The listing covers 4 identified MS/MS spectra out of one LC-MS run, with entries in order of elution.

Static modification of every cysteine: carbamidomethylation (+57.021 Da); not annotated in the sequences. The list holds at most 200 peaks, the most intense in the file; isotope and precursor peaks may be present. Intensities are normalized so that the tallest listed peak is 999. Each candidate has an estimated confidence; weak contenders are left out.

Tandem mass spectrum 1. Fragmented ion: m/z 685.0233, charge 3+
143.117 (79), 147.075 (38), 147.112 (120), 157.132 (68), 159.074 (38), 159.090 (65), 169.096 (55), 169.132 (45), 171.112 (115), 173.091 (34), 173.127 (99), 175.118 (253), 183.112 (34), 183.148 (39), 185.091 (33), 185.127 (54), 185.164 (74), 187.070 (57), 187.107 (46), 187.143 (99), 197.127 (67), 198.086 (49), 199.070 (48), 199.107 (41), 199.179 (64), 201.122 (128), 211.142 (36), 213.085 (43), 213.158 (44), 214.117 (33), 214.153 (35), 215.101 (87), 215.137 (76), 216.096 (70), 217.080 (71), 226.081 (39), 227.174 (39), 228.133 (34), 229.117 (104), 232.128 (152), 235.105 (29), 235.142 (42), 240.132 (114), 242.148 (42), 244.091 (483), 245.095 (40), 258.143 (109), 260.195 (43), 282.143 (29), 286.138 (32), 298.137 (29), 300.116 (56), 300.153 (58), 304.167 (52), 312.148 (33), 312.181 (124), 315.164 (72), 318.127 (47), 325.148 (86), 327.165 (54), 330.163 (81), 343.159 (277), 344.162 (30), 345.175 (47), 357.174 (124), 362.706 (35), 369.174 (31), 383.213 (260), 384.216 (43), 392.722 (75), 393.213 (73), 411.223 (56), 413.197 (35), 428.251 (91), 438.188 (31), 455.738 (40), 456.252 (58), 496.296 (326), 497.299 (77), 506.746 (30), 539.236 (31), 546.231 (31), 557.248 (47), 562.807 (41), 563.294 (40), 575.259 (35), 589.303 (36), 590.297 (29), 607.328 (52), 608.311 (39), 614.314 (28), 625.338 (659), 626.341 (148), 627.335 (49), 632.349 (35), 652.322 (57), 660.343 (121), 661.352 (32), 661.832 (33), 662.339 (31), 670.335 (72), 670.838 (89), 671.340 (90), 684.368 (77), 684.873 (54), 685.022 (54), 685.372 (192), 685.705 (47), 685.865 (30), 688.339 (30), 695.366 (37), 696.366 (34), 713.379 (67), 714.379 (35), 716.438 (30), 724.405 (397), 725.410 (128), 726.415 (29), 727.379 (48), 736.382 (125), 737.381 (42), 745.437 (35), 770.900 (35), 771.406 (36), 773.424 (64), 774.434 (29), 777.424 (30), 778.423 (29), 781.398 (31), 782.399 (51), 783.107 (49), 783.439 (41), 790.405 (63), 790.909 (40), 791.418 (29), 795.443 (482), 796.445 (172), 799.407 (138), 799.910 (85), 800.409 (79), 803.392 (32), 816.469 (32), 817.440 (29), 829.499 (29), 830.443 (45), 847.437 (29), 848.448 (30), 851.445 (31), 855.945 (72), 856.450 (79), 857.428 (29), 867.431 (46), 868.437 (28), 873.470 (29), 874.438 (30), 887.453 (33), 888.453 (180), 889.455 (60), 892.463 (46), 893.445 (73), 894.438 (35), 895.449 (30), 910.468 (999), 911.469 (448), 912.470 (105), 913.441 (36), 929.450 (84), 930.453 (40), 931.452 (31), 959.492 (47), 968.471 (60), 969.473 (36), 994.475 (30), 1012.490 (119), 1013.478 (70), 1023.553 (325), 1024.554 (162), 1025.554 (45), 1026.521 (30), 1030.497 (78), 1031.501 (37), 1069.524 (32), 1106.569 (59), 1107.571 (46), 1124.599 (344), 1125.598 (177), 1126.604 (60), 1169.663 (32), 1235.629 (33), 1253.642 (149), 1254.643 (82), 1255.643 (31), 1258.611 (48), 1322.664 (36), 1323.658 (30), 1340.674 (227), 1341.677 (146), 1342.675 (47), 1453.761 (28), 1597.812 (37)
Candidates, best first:
* VN(deam)QIGSLSETIDAVELAHR, 98%
Bonds covered: 16 of 18
Annotated peaks: int IG-CO = 143.117; int LA-CO = 157.132; int DA-CO = 159.074; int IG = 171.112; int SL-CO = 173.127; y1 = 175.118; int SL-H2O = 183.112; int LA = 185.127; int DA = 187.070; a2 = 187.107; int TI-CO = 187.143; int TI-H2O = 197.127; int SE-H2O = 199.070; int SL = 201.122; int QI-CO = 214.153; b2 = 215.101; int TI = 215.137; int N(deam)Q-CO = 216.096; int SE = 217.080; int ID = 229.117; int IGS-H2O = 240.132; int QI = 242.148; int N(deam)Q = 244.091; int N(deam)Q M+1 = 245.095; int IGS = 258.143; int DAV = 286.138; int SET-H2O = 300.116; int IDA = 300.153; y5-H2O++ = 304.167; a3 = 315.164; int SET = 318.127; b3-H2O = 325.148; int LSE = 330.163; b3 = 343.159; b3 M+1 = 344.162; int GSLS = 345.175; int N(deam)QI = 357.174; y6++ = 362.706; y3 = 383.213; y3 M+1 = 384.216; y8++ = 455.738; y4 = 496.296; y4 M+1 = 497.299; y10++ = 562.807; y5-H2O = 607.328; y5-NH3 = 608.311; y5 = 625.338; y5 M+1 = 626.341; y12-H2O++ = 661.832; y12-H2O++ M+1 = 662.339; y12++ = 670.838; y12++ M+1 = 671.340; precursor+++ = 685.022; b7-H2O = 695.366; b7-H2O M+1 = 696.366; b7 = 713.379; b7 M+1 = 714.379; y6 = 724.405; y6 M+1 = 725.410; y6 M+2 = 726.415; y13++ = 727.379; y14++ = 770.900; y14++ M+1 = 771.406; b8-H2O = 782.399; y15-H2O++ = 790.405; y15-H2O++ M+1 = 790.909; y7 = 795.443; y7 M+1 = 796.445; y15++ = 799.407; y15++ M+1 = 799.910; y15++ M+2 = 800.409; y16-NH3++ = 847.437; y16++ = 855.945; y16++ M+1 = 856.450; y8-H2O = 892.463; y8-NH3 = 893.445; y8 = 910.468; y8 M+1 = 911.469; y8 M+2 = 912.470; b9 = 929.450; b9 M+1 = 930.453; b9 M+2 = 931.452; b10-H2O = 1012.490; b10-NH3 = 1013.478; y9 = 1023.553; y9 M+1 = 1024.554; y9 M+2 = 1025.554; b10 = 1030.497; b10 M+1 = 1031.501; y10 = 1124.599; y10 M+1 = 1125.598; y10 M+2 = 1126.604; y11-H2O = 1235.629; y11 = 1253.642; y11 M+1 = 1254.643; y11 M+2 = 1255.643; b12 = 1258.611; y12-H2O = 1322.664; y12-H2O M+1 = 1323.658; y12 = 1340.674; y12 M+1 = 1341.677; y12 M+2 = 1342.675; y13 = 1453.761; y15 = 1597.812

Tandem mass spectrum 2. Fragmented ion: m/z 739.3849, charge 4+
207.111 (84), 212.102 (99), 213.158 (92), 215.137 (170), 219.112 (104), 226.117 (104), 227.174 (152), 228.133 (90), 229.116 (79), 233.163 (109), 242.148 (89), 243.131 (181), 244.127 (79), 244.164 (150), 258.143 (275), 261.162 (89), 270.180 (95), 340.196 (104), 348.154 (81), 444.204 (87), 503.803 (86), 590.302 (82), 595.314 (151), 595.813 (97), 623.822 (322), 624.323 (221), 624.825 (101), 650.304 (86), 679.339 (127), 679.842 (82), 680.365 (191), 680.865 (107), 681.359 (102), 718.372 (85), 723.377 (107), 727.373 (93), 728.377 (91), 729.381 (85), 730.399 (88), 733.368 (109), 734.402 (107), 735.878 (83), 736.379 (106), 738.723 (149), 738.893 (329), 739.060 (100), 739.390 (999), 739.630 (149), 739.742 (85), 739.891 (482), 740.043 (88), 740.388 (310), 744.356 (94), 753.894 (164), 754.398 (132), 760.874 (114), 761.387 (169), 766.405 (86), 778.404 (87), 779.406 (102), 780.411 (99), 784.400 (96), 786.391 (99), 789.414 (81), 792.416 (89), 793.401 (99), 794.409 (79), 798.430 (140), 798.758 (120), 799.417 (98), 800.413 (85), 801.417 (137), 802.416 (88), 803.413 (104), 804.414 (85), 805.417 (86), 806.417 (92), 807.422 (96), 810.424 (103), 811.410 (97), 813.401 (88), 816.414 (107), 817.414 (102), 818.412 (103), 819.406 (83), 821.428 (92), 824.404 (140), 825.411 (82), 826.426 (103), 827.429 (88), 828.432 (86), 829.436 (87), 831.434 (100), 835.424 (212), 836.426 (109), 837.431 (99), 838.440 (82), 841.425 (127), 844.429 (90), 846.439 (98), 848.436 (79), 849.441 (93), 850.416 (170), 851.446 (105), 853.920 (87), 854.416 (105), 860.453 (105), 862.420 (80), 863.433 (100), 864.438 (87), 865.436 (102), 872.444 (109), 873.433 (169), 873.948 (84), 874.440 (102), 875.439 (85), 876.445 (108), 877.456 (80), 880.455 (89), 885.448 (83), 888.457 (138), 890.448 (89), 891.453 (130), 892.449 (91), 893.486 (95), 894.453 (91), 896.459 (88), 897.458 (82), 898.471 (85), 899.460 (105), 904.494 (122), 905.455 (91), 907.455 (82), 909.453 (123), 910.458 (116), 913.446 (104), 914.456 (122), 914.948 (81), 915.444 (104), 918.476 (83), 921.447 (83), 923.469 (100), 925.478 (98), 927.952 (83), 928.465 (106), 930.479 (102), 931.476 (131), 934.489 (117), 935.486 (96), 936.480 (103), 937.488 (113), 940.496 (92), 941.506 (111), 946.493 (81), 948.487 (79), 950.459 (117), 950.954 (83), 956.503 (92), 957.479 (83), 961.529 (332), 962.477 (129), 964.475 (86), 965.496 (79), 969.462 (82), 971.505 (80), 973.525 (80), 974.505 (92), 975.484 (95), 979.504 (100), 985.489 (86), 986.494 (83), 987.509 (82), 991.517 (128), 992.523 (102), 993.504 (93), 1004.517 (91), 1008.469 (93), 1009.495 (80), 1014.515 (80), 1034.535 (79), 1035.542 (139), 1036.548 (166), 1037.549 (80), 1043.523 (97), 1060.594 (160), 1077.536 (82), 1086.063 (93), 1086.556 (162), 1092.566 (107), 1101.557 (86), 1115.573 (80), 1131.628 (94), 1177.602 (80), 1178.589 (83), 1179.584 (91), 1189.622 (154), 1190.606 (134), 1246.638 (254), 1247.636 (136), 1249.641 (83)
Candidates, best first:
* SGLADPNKPYGSFLFLGPTGVGKTELCK via the M+1 peak, 90%
Bonds covered: 16 of 27
Annotated peaks: int GLA = 242.148; b3 = 258.143; int PNK = 340.196; b5 = 444.204; y11++ = 595.314; y11++ M+1 = 595.813; y12++ = 623.822; y12++ M+1 = 624.323; y12++ M+2 = 624.825; y5 = 650.304; y13++ = 680.365; y13++ M+1 = 680.865; y14++ = 753.894; y14++ M+1 = 754.398; y6-NH3 = 761.387; y6 = 778.404; y6 M+1 = 779.406; y6 M+2 = 780.411; y7-NH3 = 818.412; y7 = 835.424; y7 M+1 = 836.426; y7 M+2 = 837.431; y7 M+3 = 838.440; b9-NH3 = 863.433; b9-NH3 M+1 = 864.438; b17-H2O++ = 873.948; b9 = 880.455; y25+++ = 899.460; y17-H2O++ = 918.476; b18++ = 931.476; y8 = 934.489; y8 M+1 = 935.486; b27+++ = 936.480; y9-H2O = 973.525; y9-NH3 = 974.505; y9 = 991.517; y9 M+1 = 992.523; b10 = 1043.523; y20-NH3++ = 1077.536; y20++ = 1086.063; y20++ M+1 = 1086.556; y10 = 1092.566; y11 = 1189.622; y12 = 1246.638; y12 M+1 = 1247.636

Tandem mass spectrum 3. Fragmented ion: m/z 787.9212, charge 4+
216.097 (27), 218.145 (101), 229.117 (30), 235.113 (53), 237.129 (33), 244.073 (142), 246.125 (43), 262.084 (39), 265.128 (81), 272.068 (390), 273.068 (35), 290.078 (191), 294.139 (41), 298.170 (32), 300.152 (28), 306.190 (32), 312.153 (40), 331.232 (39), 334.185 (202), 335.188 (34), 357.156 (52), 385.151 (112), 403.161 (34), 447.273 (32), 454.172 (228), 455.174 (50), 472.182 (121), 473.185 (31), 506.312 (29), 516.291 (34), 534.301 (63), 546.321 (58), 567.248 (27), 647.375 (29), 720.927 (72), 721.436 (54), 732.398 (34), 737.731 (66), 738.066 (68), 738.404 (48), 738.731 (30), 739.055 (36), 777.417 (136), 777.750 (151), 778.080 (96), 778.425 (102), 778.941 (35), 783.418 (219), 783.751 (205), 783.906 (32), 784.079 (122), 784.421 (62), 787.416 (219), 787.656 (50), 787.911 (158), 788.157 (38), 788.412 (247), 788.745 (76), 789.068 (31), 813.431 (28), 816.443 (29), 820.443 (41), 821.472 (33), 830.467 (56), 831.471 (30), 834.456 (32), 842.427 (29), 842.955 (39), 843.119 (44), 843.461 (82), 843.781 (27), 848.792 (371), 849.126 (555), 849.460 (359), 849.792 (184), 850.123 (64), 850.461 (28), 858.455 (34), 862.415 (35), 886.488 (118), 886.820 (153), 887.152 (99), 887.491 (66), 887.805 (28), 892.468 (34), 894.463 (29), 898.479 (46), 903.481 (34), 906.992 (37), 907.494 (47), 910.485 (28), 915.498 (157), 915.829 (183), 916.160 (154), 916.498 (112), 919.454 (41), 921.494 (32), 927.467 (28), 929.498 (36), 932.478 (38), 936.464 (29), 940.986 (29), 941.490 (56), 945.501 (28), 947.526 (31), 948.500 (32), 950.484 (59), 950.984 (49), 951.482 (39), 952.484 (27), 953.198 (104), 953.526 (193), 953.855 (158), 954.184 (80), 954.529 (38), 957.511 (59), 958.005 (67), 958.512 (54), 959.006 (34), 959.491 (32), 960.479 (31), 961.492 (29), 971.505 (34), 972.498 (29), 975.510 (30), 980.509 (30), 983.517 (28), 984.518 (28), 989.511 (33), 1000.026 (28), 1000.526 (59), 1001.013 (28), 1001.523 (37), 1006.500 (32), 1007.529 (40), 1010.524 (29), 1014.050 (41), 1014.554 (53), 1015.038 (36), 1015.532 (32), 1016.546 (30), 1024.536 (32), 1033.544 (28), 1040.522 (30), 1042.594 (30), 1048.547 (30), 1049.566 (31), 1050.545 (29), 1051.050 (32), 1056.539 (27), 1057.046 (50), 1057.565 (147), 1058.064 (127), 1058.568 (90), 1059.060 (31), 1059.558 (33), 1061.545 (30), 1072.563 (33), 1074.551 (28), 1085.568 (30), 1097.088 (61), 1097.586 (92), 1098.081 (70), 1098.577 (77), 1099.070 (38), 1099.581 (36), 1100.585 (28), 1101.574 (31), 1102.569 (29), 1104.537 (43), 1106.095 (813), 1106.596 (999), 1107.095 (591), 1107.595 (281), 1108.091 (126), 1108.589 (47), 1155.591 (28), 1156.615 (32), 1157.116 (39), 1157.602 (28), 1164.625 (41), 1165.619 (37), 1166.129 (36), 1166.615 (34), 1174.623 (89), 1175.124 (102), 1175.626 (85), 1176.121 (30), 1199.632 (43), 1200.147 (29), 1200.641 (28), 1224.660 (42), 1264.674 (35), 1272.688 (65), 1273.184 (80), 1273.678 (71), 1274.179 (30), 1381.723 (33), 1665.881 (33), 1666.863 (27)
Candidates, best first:
* ECLSLPVHPSLTQEDLERIVNAVNTLAK via the M+2 peak, 99%
Bonds covered: 17 of 27
Annotated peaks: int NT = 216.097; y2 = 218.145; int DL = 229.117; a2 = 262.084; b2-H2O = 272.068; b2 = 290.078; y3 = 331.232; int PVH = 334.185; int PVH M+1 = 335.188; b3-H2O = 385.151; b3 = 403.161; b4-H2O = 472.182; b4-H2O M+1 = 473.185; y5 = 546.321; y13++ = 720.927; y20+++ = 737.731; y20+++ M+1 = 738.066; y20+++ M+2 = 738.404; y21+++ = 783.418; y21+++ M+1 = 783.751; y21+++ M+2 = 784.079; precursor++++ = 787.416; y8-NH3 = 813.431; y22+++ = 816.443; y8 = 830.467; y8 M+1 = 831.471; y15-NH3++ = 834.456; y15++ = 842.955; y15++ M+1 = 843.461; y23+++ = 848.792; y23+++ M+1 = 849.126; y23+++ M+2 = 849.460; y23+++ M+3 = 849.792; y24+++ = 886.488; y24+++ M+1 = 886.820; y24+++ M+2 = 887.152; y24+++ M+3 = 887.491; y16-NH3++ = 898.479; y16++ = 906.992; y16++ M+1 = 907.494; y25+++ = 915.498; y25+++ M+1 = 915.829; y25+++ M+2 = 916.160; y25+++ M+3 = 916.498; b8 = 936.464; y17-H2O++ = 948.500; y26+++ = 953.198; y26+++ M+1 = 953.526; y26+++ M+2 = 953.855; y26+++ M+3 = 954.184; y17++ = 957.511; y17++ M+1 = 958.005; y17++ M+2 = 958.512; y17++ M+3 = 959.006; y18++ = 1014.050; y18++ M+1 = 1014.554; y19++ = 1057.565; y19++ M+1 = 1058.064; y19++ M+2 = 1058.568; y20-H2O++ = 1097.088; y20-NH3++ = 1097.586; y20-NH3++ M+1 = 1098.081; y20-NH3++ M+2 = 1098.577; y20-NH3++ M+3 = 1099.070; y20++ = 1106.095; y20++ M+1 = 1106.596; y20++ M+2 = 1107.095; y20++ M+3 = 1107.595; y21++ = 1174.623; y21++ M+1 = 1175.124; y21++ M+2 = 1175.626; y21++ M+3 = 1176.121; y23++ = 1272.688; y23++ M+1 = 1273.184; y23++ M+2 = 1273.678; y23++ M+3 = 1274.179

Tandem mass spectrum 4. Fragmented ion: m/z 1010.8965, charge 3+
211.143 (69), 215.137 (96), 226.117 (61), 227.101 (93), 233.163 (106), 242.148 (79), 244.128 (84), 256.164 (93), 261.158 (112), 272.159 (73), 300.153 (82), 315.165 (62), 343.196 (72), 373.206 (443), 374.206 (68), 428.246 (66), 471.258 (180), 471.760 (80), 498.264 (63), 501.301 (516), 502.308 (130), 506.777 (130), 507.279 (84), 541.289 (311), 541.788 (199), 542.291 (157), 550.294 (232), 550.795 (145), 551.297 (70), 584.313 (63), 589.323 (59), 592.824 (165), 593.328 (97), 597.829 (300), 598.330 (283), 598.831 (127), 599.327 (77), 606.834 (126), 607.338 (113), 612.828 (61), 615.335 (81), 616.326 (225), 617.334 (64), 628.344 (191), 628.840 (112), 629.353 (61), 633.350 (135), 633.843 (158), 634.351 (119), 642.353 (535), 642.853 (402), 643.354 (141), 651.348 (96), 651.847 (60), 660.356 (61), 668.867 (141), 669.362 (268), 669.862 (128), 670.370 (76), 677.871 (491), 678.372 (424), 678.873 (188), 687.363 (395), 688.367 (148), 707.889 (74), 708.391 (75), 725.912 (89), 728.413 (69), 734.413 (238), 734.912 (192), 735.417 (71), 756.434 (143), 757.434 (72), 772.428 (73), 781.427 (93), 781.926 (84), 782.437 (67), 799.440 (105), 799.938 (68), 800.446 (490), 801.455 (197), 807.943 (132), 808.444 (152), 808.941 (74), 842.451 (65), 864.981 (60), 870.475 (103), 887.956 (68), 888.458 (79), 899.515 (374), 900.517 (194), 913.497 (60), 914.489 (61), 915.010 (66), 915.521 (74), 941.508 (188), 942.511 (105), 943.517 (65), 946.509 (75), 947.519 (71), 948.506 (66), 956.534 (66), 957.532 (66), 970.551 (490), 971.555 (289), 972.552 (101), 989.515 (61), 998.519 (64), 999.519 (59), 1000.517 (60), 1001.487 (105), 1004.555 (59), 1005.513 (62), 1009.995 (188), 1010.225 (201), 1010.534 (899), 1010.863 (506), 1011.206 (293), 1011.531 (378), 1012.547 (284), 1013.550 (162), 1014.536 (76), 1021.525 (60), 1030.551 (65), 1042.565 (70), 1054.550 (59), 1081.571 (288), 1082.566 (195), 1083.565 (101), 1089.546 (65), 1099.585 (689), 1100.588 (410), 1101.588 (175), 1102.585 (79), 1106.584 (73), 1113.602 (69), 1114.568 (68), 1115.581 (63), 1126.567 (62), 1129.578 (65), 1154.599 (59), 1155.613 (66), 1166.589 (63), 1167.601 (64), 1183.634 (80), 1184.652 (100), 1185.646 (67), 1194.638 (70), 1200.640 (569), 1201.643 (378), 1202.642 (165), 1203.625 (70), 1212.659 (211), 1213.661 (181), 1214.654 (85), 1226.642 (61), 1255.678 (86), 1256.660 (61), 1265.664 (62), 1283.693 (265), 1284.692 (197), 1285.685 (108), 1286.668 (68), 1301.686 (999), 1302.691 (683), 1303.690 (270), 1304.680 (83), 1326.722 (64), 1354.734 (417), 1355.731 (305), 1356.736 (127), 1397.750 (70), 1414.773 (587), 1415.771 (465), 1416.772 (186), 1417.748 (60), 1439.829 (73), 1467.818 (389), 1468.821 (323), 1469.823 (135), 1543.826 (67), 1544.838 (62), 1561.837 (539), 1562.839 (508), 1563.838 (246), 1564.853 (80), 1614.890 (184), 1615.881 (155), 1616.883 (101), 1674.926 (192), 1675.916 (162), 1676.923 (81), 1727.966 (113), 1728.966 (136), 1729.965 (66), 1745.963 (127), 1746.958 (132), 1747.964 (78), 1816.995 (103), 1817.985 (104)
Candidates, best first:
* VTRSALQNAASIAALFLTTEAVIADKPEK via the M+2 peak, 95%
Bonds covered: 20 of 28
Annotated peaks: int LT = 215.137; int PE = 227.101; int LF-CO = 233.163; y4-H2O++ = 242.148; int DK = 244.128; int IAA = 256.164; int LF = 261.158; int SAL = 272.159; y5-NH3++ = 300.153; int ADK = 315.165; int AASI = 343.196; y3 = 373.206; y3 M+1 = 374.206; int IADK = 428.246; b9++ = 471.258; b9++ M+1 = 471.760; b5-NH3 = 498.264; y4 = 501.301; y4 M+1 = 502.308; b10++ = 506.777; b10++ M+1 = 507.279; b11-H2O++ = 541.289; b11-H2O++ M+1 = 541.788; b11-H2O++ M+2 = 542.291; b11++ = 550.294; b11++ M+1 = 550.795; b11++ M+2 = 551.297; b12-H2O++ = 597.829; b12-H2O++ M+1 = 598.330; b12-H2O++ M+2 = 598.831; b12++ = 606.834; b12++ M+1 = 607.338; y5 = 616.326; y5 M+1 = 617.334; b13-H2O++ = 633.350; b13-NH3++ = 633.843; b13-NH3++ M+1 = 634.351; b13++ = 642.353; b13++ M+1 = 642.853; b13++ M+2 = 643.354; y12++ = 651.348; y12++ M+1 = 651.847; b14-H2O++ = 668.867; b14++ = 677.871; b14++ M+1 = 678.372; b14++ M+2 = 678.873; y6 = 687.363; y6 M+1 = 688.367; y13++ = 707.889; y13++ M+1 = 708.391; b15++ = 734.413; b15++ M+1 = 734.912; b15++ M+2 = 735.417; b7 = 756.434; b7 M+1 = 757.434; y14++ = 781.427; y14++ M+1 = 781.926; b16-NH3++ = 799.440; b16-NH3++ M+1 = 799.938; y7 = 800.446; y7 M+1 = 801.455; b16++ = 807.943; b16++ M+1 = 808.444; b16++ M+2 = 808.941; b8 = 870.475; y8 = 899.515; y8 M+1 = 900.517; b18++ = 915.010; b9 = 941.508; b9 M+1 = 942.511; y27+++ = 943.517; b19-H2O++ = 956.534; y9 = 970.551; y9 M+1 = 971.555; y9 M+2 = 972.552; precursor+++ = 1010.225; b10 = 1012.547; b10 M+1 = 1013.550; b11-H2O = 1081.571; b11-H2O M+1 = 1082.566; b11-H2O M+2 = 1083.565; b11 = 1099.585; b11 M+1 = 1100.588; b11 M+2 = 1101.588; b11 M+3 = 1102.585; y11 = 1200.640; y11 M+1 = 1201.643; y11 M+2 = 1202.642; b12 = 1212.659; b12 M+1 = 1213.661; b12 M+2 = 1214.654; b25-H2O++ = 1255.678; b13 = 1283.693; b13 M+1 = 1284.692; b13 M+2 = 1285.685; y12 = 1301.686; y12 M+1 = 1302.691; y12 M+2 = 1303.690; b14 = 1354.734; b14 M+1 = 1355.731; b14 M+2 = 1356.736; y13-NH3 = 1397.750; y13 = 1414.773; y13 M+1 = 1415.771; y13 M+2 = 1416.772; a15 = 1439.829; b15 = 1467.818; b15 M+1 = 1468.821; b15 M+2 = 1469.823; y14-H2O = 1543.826; y14-H2O M+1 = 1544.838; y14 = 1561.837; y14 M+1 = 1562.839; y14 M+2 = 1563.838; y14 M+3 = 1564.853; b16 = 1614.890; b16 M+1 = 1615.881; b16 M+2 = 1616.883; y15 = 1674.926; y15 M+1 = 1675.916; y15 M+2 = 1676.923; b17 = 1727.966; b17 M+1 = 1728.966; b17 M+2 = 1729.965; y16 = 1745.963; y16 M+1 = 1746.958; y16 M+2 = 1747.964; y17 = 1816.995; y17 M+1 = 1817.985

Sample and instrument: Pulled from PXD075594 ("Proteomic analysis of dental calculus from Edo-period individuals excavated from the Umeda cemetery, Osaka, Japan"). Palaeoproteomic analysis of dental calculus from premodern commoners buried in an urban cemetery, used to identify dietary proteins and assess the accessibility of food items. Calculus from each individual was extracted separately, and EDTA and pellet fractions were analysed by LC-MS/MS alongside bone collagen stable isotope analysis. Experimental condition: organism: Homo sapiens; material: dental calculus (archaeological). Proteolysis: trypsin. For these measurements the instrument was Q Exactive Plus and fragmentation was done by HCD.